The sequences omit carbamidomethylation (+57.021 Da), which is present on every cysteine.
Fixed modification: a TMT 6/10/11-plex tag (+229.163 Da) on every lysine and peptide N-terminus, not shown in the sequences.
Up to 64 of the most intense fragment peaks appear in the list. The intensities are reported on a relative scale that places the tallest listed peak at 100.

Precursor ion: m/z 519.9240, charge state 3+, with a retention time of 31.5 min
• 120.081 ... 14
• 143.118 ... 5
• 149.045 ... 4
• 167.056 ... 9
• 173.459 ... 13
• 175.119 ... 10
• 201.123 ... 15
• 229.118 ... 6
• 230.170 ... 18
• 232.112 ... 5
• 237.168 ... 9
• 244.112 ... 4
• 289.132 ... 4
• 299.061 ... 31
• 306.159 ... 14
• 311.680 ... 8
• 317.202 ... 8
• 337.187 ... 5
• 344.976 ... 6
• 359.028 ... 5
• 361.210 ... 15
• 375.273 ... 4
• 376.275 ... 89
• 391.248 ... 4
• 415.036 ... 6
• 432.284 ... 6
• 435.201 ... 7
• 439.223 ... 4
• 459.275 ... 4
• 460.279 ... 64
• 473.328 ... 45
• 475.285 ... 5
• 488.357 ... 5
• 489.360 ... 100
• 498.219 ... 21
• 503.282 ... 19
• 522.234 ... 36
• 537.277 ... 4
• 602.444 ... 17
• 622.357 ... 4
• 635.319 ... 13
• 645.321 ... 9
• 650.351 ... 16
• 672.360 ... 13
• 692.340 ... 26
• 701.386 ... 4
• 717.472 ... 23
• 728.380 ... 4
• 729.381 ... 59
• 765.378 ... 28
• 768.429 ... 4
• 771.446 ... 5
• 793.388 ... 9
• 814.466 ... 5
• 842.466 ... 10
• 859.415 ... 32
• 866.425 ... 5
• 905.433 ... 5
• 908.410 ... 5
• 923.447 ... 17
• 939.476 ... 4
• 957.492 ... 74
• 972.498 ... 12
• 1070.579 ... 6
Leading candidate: SWFDTGLSEMR
Estimated confidence: 0.99
Modified residues: only the fixed ones | Molecular formula: C66[13C]4H105N16[15N]O21S | Theoretical neutral mass: 1556.7496 Da | Error: +0.4 ppm | Share of listed intensity explained: 25% | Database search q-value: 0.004 | Measured neutral mass: 1556.750 Da | Specificity: one end was not made by the enzyme
Peak labels:
F immonium: 120.081
y1: 175.119
cleaved tag: 230.170
y2-NH3: 289.132
y2: 306.159
b1: 317.202
y3: 435.201
a2: 475.285
b2: 503.282
y4: 522.234
a3: 622.357
y5: 635.319
b3: 650.351
y6: 692.340
b4: 765.378
y7: 793.388
b5: 866.425
b6-H2O: 905.433
y8: 908.410
b6: 923.447

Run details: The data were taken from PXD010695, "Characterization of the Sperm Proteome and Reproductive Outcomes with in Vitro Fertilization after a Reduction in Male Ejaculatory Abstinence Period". The sample is from Homo sapiens. Recorded for this sample: material: sperm from semen; clinical group: normal. Protein digestion was performed with trypsin. Recorded with HCD fragmentation (instrument: Orbitrap Fusion).